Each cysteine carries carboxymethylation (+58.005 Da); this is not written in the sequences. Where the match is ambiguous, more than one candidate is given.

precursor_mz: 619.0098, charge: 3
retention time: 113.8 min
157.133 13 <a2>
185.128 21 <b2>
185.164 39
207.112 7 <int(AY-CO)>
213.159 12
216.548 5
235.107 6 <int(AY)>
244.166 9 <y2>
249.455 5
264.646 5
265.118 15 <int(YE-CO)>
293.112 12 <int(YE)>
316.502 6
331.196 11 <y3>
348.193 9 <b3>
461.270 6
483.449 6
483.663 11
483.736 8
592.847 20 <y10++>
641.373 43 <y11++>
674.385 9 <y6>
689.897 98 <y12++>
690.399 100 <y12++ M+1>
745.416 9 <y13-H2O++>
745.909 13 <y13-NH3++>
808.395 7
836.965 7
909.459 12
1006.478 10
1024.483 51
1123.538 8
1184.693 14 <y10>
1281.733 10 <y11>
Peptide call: IAYEPPPWVKPFVSPK
Est. probability: 99%
Chemical formula: C93H135N19O21 | Calculated mass: 1854.0080 Da | Precursor mass error: -0.2 ppm | Matched intensity: 68% | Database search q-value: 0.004 | Neutral mass: 1854.008 Da

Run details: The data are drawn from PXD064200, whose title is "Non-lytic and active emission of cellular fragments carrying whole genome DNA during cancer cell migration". Sample: Mus musculus. The study characterises large non-lytic cellular fragments, termed motile vesicles (MoVes), released by migrating cancer cells, and asks whether they carry genomic DNA and distinct proteins. Vesicle proteins isolated from the conditioned medium of mouse 4T1 breast cancer cells were profiled by LC-MS/MS. Only one run is deposited here, so no comparisons are supported. Enzyme used for proteolysis: trypsin. Spectra were acquired on Orbitrap Fusion.